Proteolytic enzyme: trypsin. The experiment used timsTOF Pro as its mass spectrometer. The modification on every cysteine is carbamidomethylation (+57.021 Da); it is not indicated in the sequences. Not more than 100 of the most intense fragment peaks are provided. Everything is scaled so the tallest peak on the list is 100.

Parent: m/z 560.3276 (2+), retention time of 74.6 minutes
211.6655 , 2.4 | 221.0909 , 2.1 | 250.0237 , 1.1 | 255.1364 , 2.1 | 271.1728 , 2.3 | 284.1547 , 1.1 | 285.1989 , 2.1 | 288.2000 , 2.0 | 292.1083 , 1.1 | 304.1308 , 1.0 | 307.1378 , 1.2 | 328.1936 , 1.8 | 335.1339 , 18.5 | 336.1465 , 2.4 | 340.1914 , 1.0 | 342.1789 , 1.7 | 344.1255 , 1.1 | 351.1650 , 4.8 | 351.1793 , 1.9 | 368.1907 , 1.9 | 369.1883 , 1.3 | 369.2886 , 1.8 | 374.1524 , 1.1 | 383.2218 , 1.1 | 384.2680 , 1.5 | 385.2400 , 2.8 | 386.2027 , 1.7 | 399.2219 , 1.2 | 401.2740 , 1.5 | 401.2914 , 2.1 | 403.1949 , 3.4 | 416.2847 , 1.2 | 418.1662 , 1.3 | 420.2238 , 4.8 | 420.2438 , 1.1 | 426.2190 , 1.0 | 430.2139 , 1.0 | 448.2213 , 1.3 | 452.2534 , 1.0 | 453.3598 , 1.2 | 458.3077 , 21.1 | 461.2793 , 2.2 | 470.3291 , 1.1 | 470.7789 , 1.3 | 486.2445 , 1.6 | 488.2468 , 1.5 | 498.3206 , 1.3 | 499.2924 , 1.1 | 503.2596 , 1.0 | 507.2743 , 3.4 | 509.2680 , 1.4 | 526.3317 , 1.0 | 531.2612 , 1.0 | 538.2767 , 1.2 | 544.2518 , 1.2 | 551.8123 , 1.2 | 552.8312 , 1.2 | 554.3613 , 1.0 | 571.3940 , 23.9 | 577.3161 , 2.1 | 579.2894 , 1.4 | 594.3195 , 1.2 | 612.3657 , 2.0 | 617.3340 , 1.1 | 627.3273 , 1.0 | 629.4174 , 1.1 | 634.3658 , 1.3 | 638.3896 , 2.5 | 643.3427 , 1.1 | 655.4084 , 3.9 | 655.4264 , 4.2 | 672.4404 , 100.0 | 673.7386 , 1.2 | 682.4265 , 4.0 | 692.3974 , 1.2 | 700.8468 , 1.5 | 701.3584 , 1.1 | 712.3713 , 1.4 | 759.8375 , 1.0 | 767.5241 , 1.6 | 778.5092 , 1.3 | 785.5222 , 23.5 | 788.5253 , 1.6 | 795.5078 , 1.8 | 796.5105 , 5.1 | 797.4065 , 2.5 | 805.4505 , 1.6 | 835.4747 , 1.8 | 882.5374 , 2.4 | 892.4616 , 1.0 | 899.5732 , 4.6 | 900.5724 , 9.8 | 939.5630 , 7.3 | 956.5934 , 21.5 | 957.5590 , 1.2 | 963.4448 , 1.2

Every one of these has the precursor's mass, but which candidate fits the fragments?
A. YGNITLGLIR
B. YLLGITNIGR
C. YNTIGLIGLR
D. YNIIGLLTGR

Selected: A, YGNITLGLIR. Matches among the b and y ions: 11 for A, 1 for B, 4 for C and 1 for D.

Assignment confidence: 99%
Marked peaks:
- 672.4404: y6+
- 571.3940: y5+
- 785.5222: y7+
- 956.5934: y9+
- 458.3077: y4+
- 335.1339: b3+
- 939.5630: y9-NH3+
- 420.2238: a4+
- 899.5732: y8+
- 655.4084: y6-NH3+
- 882.5374: y8-NH3+
- 271.1728: y2-NH3+
- 221.0909: b2+
- 401.2914: y3+
- 288.2000: y2+
- 386.2027: internal-GNIT
- 767.5241: y7-H2O+
- 384.2680: y3-NH3+
- 448.2213: b4+
- 307.1378: a3+
- 551.8123: p-NH3++
- 701.3584: b7-H2O+
- 430.2139: b4-H2O+
- 531.2612: b5-H2O+
- 554.3613: y5-NH3+